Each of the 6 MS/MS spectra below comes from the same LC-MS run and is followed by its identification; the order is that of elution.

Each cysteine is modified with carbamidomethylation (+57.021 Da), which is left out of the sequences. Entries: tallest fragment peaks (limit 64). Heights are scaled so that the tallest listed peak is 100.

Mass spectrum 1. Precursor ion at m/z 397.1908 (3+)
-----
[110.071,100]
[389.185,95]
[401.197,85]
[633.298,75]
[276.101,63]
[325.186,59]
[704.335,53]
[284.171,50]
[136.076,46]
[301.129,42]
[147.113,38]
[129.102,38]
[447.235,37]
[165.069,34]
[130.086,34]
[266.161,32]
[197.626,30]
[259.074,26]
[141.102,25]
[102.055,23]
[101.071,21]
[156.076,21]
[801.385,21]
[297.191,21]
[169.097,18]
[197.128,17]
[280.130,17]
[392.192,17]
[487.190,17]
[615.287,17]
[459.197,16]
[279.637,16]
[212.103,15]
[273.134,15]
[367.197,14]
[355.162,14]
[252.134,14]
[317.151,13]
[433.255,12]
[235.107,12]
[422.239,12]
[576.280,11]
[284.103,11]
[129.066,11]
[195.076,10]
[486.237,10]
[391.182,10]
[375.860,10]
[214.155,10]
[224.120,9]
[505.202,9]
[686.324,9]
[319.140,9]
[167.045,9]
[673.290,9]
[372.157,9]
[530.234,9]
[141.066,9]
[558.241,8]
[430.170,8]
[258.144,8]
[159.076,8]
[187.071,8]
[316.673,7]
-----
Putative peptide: M(ox)QLPAGEYHK
How sure: strong, 90%
Other contenders: none found
Source protein: Vitamin K-dependent gamma-carboxylase (GGCX, P38435)
Organism: Homo sapiens
Ion assignments: Imm-Q 101.071; Imm-E 102.055; Imm-H 110.071; internal AG 129.066; y1-H2O 129.102; y1-NH3 130.086; Imm-Y 136.076; internal PA-CO 141.102; y1 147.113; internal GE-CO 159.076; internal PA 169.097; internal GE 187.071; b2-CH4SO 212.103; y3++ 224.120; b2-NH3 259.074; y2-H2O 266.161; internal YH-CO 273.134; b2 276.101; y4-H2O++ 279.637; y4-NH3++ 280.130; y2 284.171; internal YH 301.129; y5++ 317.151; b3-CH4SO 325.186; internal PAGE 355.162; b3-NH3 372.157; prec-CH4SO+++ 375.860; b3 389.185; y7-H2O++ 392.192; y7++ 401.197; b4-CH4SO 422.239; internal EYH 430.170; y3 447.235; b4 486.237; internal GEYH 487.190; y4 576.280; y5-H2O 615.287; y5 633.298; y6-H2O 686.324; y6 704.335; y7 801.385

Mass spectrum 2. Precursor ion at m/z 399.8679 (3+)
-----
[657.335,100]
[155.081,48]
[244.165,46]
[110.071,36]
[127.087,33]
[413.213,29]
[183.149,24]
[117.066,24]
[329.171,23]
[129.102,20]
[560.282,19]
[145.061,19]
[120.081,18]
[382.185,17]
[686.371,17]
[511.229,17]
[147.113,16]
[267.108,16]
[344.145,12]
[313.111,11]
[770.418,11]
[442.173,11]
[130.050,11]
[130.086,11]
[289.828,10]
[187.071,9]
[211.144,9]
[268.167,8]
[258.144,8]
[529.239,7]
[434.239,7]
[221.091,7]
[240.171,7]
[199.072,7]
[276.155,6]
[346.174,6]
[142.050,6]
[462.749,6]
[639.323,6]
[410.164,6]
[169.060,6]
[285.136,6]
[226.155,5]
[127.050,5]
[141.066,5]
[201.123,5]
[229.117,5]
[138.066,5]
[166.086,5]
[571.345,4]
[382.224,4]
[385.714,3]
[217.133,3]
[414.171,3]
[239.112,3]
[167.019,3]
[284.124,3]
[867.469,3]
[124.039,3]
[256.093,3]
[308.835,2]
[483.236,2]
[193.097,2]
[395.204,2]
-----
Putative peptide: GSQ(deam)GPLPFHEK
How sure: very strong, 99%
Other contenders: none found
Source protein: Mitochondrial dicarboxylate carrier (SLC25A10, Q9UBX3)
Organism: Homo sapiens
Ion assignments: Imm-H 110.071; a2 117.066; Imm-F 120.081; b2-H2O 127.050; internal GP-CO 127.087; y1-H2O 129.102; y1-NH3 130.086; b2 145.061; y1 147.113; internal GP 155.081; internal PL-CO 183.149; internal Q(deam)G 187.071; internal PL 211.144; internal HE-CO 239.112; b3-H2O 256.093; y2-H2O 258.144; internal HE 267.108; internal GPL 268.167; y2 276.155; internal Q(deam)GP 284.124; internal FH 285.136; y8+++ 308.835; b4-H2O 313.111; y5++ 329.171; internal PFH 382.185; y6++ 385.714; y3-H2O 395.204; b5-H2O 410.164; y3 413.213; y7++ 434.239; y8++ 462.749; internal PFHE 511.229; y4 560.282; y5-H2O 639.323; y5 657.335; y6 770.418; y7 867.469

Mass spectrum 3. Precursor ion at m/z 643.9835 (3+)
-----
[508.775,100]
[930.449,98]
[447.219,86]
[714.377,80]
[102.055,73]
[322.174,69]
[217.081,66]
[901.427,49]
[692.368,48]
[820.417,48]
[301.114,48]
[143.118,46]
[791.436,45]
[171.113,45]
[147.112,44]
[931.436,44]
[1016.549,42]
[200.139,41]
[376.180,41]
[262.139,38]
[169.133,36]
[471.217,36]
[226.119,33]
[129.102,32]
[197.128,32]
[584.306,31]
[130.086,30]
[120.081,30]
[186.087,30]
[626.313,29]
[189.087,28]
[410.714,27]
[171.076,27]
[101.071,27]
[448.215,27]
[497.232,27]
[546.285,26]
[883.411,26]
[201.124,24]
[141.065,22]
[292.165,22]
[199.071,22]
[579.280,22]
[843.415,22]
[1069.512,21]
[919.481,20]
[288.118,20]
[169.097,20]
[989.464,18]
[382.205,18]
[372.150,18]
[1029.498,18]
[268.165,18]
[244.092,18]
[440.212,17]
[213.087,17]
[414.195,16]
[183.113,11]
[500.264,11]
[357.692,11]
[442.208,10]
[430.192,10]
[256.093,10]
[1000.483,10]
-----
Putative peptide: VADGQISTEVSEAPVANDK
How sure: very strong, 99%
Other contenders: none found
Source protein: Sodium- and chloride-dependent GABA transporter 1 (SLC6A1, P30531)
Organism: Homo sapiens
Ion assignments: Imm-Q 101.071; Imm-E 102.055; y1-H2O 129.102; y1-NH3 130.086; a2 143.118; y1 147.112; b2 171.113; internal ADG 244.092; y2 262.139; internal APV 268.165; internal SEA 288.118; internal DGQ 301.114; y6++ 322.174; y7++ 357.692; internal ADGQ 372.150; y3 376.180; internal PVAN 382.205; internal DGQI 414.195; y4-NH3 430.192; y4 447.219; b5 471.217; internal PVAND 497.232; y5 546.285; b6 584.306; y6-NH3 626.313; y7 714.377; y8 843.415; b9-H2O 883.411; b9 901.427; y9 930.449; b10 1000.483; b11-H2O 1069.512

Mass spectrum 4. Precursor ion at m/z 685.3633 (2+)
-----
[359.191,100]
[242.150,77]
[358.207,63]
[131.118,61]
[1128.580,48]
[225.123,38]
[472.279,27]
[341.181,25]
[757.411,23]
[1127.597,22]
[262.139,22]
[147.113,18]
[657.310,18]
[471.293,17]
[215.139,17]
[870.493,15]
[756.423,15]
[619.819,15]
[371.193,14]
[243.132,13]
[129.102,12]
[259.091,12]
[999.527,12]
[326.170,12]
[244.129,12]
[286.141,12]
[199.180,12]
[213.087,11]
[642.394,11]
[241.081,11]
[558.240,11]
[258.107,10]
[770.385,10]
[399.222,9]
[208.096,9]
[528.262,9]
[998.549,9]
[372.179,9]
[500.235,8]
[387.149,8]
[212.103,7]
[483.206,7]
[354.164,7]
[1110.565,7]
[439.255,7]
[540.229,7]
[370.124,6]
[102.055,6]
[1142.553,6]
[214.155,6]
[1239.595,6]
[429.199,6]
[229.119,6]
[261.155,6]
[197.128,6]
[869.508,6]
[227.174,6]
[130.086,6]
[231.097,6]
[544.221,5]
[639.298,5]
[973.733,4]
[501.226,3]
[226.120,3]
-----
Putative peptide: LQEEIDAVLPN(deam)K
How sure: very strong, 99%
Other contenders: none found
Ion assignments: Imm-E 102.055; y1-H2O 129.102; y1-NH3 130.086; y1 147.113; internal PN(deam) 213.087; a2 214.155; internal EI-CO 215.139; b2-NH3 225.123; internal ID 229.119; internal EE-CO 231.097; internal EE-H2O 241.081; b2 242.150; internal EI 243.132; y2-H2O 244.129; internal QE 258.107; internal EE 259.091; y2 262.139; internal DAV 286.141; internal LPN(deam) 326.170; y3-H2O 341.181; b3-NH3 354.164; y3 359.191; b3 371.193; internal EEI 372.179; internal QEE 387.149; internal IDAV 399.222; internal EIDA 429.199; y4 472.279; b4-NH3 483.206; b4 500.235; y11-H2O++ 619.819; y7 757.411; y8 870.493; y9 999.527; y10-H2O 1110.565; y10 1128.580; y11-NH3 1239.595

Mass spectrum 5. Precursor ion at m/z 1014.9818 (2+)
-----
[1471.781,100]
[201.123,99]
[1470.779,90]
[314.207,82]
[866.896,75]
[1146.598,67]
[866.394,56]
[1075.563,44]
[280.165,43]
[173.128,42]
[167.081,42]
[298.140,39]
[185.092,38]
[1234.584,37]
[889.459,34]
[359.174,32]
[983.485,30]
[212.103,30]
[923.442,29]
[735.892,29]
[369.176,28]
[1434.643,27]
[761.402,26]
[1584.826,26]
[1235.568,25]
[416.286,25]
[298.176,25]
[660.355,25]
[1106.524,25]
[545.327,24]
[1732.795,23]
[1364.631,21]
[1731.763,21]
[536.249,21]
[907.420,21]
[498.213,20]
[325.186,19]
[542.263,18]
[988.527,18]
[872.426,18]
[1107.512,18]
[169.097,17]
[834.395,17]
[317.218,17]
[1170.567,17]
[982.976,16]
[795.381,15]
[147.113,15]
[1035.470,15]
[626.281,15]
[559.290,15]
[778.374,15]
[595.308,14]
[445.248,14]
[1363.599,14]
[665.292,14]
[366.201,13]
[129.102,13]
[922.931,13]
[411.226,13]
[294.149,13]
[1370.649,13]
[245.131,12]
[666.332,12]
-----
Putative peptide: PSLPAEAEGAAQELENQM(ox)K
How sure: very strong, 99%
Other contenders: none found
Source protein: Transmembrane protein 120A (TMEM120A, Q9BXJ8)
Organism: Homo sapiens
Ion assignments: y1-H2O 129.102; y1 147.113; b2-H2O 167.081; b2 185.092; b3-H2O 280.165; y2 294.149; internal PAE 298.140; b3 298.176; internal PAEA 369.176; internal LPAE 411.226; y4 536.249; b6 595.308; y5 665.292; b7 666.332; y6 778.374; b8 795.381; b9-H2O 834.395; y16++ 866.394; y16++ isotope 866.896; y7 907.420; y17++ 922.931; b10 923.442; prec-CH4SO++ 982.976; prec-CH4SO++ isotope 983.485; y8 1035.470; y9 1106.524; y11-CH4SO 1170.567; y11 1234.584; y12 1363.599; y13-CH4SO 1370.649; y13 1434.643; y16 1731.763

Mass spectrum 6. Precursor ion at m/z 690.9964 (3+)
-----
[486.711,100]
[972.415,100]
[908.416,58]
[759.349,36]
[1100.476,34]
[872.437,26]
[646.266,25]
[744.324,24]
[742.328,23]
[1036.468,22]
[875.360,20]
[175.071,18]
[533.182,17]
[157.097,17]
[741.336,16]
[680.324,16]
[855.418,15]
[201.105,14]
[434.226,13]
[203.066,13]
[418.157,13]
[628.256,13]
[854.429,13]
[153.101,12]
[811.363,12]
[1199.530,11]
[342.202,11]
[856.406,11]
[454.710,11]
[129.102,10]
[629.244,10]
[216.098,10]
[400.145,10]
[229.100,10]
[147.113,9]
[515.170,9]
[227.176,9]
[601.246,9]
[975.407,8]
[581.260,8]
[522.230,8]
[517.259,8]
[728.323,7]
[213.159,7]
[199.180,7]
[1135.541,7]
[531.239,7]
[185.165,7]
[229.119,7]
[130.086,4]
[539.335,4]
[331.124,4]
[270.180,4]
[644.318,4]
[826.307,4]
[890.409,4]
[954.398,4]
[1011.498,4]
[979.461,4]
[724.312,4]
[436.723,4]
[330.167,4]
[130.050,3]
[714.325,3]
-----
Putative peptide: DSNTDILLVGAPMYM(ox)GTEK
How sure: very strong, 99%
Other contenders: none found
Source protein: Integrin alpha-1 (ITGA1, P56199)
Organism: Homo sapiens
Ion assignments: y1-H2O 129.102; y1-NH3 130.086; y1 147.113; internal VG 157.097; a2 175.071; internal LV-CO 185.165; internal IL-CO 199.180; internal PM-CO 201.105; b2 203.066; internal LV 213.159; internal NT 216.098; internal IL 227.176; internal PM 229.100; internal DI 229.119; internal LVG 270.180; internal TDI 330.167; internal NTD 331.124; internal DIL 342.202; b4-H2O 400.145; b4 418.157; y4 434.226; y8-CH4SO++ 454.710; y8++ 486.711; b5-H2O 515.170; y5-CH4SO 517.259; y9++ 522.230; b5 533.182; y5 581.260; b6-H2O 628.256; b6-NH3 629.244; b6 646.266; y6-CH4SO 680.324; b7-H2O 741.336; b7-NH3 742.328; y6 744.324; b7 759.349; y7-CH4SO 811.363; b8-H2O 854.429; b8-NH3 855.418; b8 872.437; y7 875.360; y8-CH4SO 908.416; y8-H2O 954.398; y8 972.415; y9-CH4SO 979.461; b10-NH3 1011.498; y10 1100.476; y11-CH4SO 1135.541; y11 1199.530

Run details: Species sampled: Homo sapiens. The digest was prepared with trypsin. The technique used to fragment the peptides was HCD.